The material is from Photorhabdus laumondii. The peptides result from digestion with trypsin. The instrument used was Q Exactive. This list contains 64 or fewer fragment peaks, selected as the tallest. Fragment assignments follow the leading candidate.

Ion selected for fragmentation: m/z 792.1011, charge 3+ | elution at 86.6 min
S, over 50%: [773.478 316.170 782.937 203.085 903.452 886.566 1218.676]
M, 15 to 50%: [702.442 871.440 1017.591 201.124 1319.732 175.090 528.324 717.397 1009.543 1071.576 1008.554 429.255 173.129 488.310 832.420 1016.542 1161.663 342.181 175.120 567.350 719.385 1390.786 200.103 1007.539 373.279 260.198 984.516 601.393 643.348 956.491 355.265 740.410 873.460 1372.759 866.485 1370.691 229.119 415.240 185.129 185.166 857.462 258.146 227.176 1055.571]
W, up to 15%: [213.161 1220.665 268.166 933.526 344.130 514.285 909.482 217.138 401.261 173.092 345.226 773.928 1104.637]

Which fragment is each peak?
260.20 y2 +LK | 373.28 y3 +L | 488.31 y4 +D | 601.39 y5 +I | 702.44 y6 +T | 773.48 y7 +A | 886.57 y8 +I | 1017.59 y9 +M | 1104.64 y10 +S | 1161.66 y11 +G | 1218.68 y12 +G | 1319.73 y13 +T | 1390.79 y14 +A | 866.49 y17^2 +PML | 203.09 b2 +MA | 316.17 b3 +L | 429.26 b4 +L | 528.32 b5 +V | 643.35 b6 +D | 740.41 b7 +P | 871.44 b8 +M | 984.52 b9 +L | 1055.57 b10 +A | 1372.76 y14-H2O | 857.46 y17-H2O^2 | 175.09 a2 | 401.26 a4 | 173.09 int AT | 185.13 int AL | 185.17 int LV-CO | 201.12 int ID-CO | 213.16 int LV | 227.18 int LL | 229.12 int ID | 342.18 int PML | 344.13 int DPM

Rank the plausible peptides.
1) MALLVDPMLATGGSMIATIDLLK - 99%

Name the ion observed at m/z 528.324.
m/z 528.324 is labelled b5, which refers to the first 5 residues (MALLV), charge 1+.

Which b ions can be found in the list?
b2, b3, b4, b5, b6, b7, b8, b9 and b10.

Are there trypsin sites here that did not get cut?
Count: 0.

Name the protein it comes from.
Uracil phosphoribosyltransferase (upp, Q7N3F8), residues 125 to 147.